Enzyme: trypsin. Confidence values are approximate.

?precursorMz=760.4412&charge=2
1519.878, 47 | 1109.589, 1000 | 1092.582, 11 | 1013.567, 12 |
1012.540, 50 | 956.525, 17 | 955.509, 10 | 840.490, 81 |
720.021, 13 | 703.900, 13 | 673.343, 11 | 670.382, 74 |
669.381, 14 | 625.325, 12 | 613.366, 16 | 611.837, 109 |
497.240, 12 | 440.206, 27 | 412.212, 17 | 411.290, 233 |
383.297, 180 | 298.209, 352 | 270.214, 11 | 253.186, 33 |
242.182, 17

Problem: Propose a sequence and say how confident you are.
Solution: IALIPGDGIGPEIVR
How sure: near certain, 99%

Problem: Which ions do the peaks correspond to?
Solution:
1109.59 → y11
298.21 → b3
411.29 → b4
383.30 → a4
611.84 → y12^2+
840.49 → y8
670.38 → y6
1012.54 → y10
1519.88 → precursor
613.37 → y5
703.90 → y14^2+
1092.58 → y11-17
270.21 → a3
955.51 → y9

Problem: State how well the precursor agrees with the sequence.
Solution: Calculated m/z: 760.4458; error: -6.0 ppm.